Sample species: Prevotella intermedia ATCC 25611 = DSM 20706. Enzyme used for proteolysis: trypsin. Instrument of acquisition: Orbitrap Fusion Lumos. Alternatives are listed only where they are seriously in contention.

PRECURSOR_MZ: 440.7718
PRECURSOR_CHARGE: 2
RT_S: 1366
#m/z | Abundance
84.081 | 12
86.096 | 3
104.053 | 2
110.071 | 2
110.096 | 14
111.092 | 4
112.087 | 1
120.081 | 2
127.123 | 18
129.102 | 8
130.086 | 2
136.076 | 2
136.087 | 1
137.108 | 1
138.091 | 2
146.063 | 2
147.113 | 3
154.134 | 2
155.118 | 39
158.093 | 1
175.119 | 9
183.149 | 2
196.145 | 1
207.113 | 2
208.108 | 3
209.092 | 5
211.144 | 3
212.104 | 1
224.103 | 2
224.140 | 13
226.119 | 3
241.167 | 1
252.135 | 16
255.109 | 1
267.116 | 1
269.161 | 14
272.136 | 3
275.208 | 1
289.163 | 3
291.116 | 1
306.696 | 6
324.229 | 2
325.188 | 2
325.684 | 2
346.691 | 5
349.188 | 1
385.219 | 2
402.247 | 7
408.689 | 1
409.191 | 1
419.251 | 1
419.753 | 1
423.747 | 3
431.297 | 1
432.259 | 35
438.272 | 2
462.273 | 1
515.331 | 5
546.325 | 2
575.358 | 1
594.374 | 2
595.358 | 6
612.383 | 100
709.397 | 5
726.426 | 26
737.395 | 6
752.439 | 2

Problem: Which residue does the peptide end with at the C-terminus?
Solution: Arginine, symbol R.

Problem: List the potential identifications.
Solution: [+26.0157]-KNPLLNR
Probability: 90%
Other contenders: none

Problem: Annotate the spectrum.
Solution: 84.081: imm K-NH3, 86.096: imm L/I, 112.087: imm R-NH3, 127.123: a1, 155.118: b1, 158.093: y1-NH3, 175.119: y1, 183.149: internal PL-CO, 211.144: internal PL, 212.104: internal NP, 241.167: a2, 252.135: b2-NH3, 269.161: b2, 272.136: y2-NH3, 289.163: y2, 306.696: y5^2+, 324.229: internal PLL, 325.188: internal NPL, 349.188: b3-NH3, 385.219: y3-NH3, 402.247: y3, 432.259: parent-NH3^2+, 438.272: internal NPLL, 462.273: b4-NH3, 515.331: y4, 575.358: b5-NH3, 595.358: y5-NH3, 612.383: y5, 709.397: y6-NH3, 726.426: y6